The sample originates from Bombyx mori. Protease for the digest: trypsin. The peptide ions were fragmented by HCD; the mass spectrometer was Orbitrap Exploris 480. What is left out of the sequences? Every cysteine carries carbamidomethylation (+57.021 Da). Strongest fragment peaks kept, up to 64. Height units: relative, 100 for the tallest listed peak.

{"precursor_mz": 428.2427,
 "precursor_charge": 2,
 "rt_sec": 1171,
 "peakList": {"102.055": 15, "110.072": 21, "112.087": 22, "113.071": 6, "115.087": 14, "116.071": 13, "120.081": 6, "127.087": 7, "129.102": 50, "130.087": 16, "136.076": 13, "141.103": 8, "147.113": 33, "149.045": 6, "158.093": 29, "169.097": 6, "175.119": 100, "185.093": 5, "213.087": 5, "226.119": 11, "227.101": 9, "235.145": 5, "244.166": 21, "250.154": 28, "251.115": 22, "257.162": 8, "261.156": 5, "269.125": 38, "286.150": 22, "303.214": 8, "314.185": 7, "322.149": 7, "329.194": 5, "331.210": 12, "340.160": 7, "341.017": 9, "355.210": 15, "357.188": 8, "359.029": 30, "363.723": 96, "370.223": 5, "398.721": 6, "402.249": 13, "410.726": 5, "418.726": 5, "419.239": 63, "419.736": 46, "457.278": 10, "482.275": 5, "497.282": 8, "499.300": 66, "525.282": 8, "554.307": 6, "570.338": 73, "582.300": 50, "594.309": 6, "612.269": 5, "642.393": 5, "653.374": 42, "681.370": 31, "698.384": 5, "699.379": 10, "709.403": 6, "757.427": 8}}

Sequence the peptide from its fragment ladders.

Precursor m/z 428.2427 at 2+ works out to 854.471 Da neutral mass.

Starting from water plus a proton (19.018), the y series reads from the C-terminus:
y1 175.119: +156.101 = R
y 331.210: +156.091 = a gap that fits R, or G + V (order open)
y 402.249: +71.039 = A
y 499.300: +97.051 = P
y 570.338: +71.038 = A
MH+ exceeds the last y ion by 285.14, corresponding to a gap that fits E + R, or V + W (order open)

Starting from a proton (1.007), the b series reads from the N-terminus:
b2 286.150: +285.143 = a gap that fits E + R, or V + W (order open)
b3 357.188: +71.038 = A
b5 525.282: +168.094 = a gap that fits A + P (order open)
b6 582.300: +57.018 = G
b7 681.370: +99.070 = V
From the final b ion to the whole peptide (MH+ minus water): 156.10 = R

Partial sequence: <gap 285.143>APAGVR.

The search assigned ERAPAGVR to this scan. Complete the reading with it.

ER accounts for the 285.143 gap (calc. 285.144).
Calculated mass 854.472 Da; observed 854.471 Da.

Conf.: very high
Ion assignments: 102.06 -> a1, 112.09 -> immonium R-NH3, 141.10 -> internal-AP-CO, 158.09 -> y1-NH3, 169.10 -> internal-AP, 175.12 -> y1, 226.12 -> internal-PAG, 250.15 -> y5(2+), 257.16 -> y2-NH3, 269.13 -> b2-NH3, 286.15 -> b2, 314.19 -> y3-NH3, 329.19 -> a3, 331.21 -> y3, 340.16 -> b3-NH3, 355.21 -> y7-NH3(2+), 357.19 -> b3, 363.72 -> y7(2+), 402.25 -> y4, 419.24 -> precursor-H2O(2+), 419.74 -> precursor-NH3(2+), 482.28 -> y5-NH3, 497.28 -> a5, 499.30 -> y5, 525.28 -> b5, 554.31 -> a6, 570.34 -> y6, 582.30 -> b6, 653.37 -> a7, 681.37 -> b7